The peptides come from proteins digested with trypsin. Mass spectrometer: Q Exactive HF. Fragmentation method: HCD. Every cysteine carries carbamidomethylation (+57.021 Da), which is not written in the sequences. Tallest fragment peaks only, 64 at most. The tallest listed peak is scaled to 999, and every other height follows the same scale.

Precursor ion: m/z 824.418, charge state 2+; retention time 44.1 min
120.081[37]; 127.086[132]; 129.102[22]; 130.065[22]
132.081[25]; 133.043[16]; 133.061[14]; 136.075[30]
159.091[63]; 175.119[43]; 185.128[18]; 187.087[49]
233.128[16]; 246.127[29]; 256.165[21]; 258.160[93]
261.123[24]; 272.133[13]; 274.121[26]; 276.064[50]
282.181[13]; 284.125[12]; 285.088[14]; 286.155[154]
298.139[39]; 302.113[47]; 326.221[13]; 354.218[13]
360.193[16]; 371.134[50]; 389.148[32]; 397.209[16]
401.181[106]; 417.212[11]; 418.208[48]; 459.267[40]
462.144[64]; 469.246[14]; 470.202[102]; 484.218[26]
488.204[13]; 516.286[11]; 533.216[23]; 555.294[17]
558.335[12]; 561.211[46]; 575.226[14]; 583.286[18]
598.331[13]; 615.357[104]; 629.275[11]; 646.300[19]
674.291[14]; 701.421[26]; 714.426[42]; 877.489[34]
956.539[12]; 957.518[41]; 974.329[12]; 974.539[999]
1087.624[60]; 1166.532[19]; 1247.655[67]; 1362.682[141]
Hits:
* VWDCIPYVGVGLNR (confidence 99%)
Modifications: only the fixed ones
Formula: C75H114N20O20S
Theoretical neutral mass: 1646.8239 Da
Matched intensity: 76%
Backbone bonds with an ion: 10 of 13
Precursor neutral mass: 1646.821 Da
Order not fixed by the main ion series: V1-W2, G11-N13
Ion assignments:
mz,ion
974.539,y9
286.155,b2
1362.682,y12
401.181,b3
615.357,y6
258.160,a2
1247.655,y11
462.144,int WDC
159.091,W immonium
1087.624,y10
276.064,int DC
302.113,int WD
561.211,b4
175.119,y1
714.426,y7
957.518,y9-NH3
459.267,y4
877.489,y8
389.148,int DCI
136.075,Y immonium
246.127,int CI-CO
274.121,int CI
261.123,int PY
533.216,a4
256.165,int VGV
646.300,a5
133.043,C(cam) immonium
360.193,int PYV
233.128,int PY-CO
674.291,b5
575.226,int WDCI
272.133,y2-NH3
598.331,y6-NH3
558.335,y5
417.212,int PYVG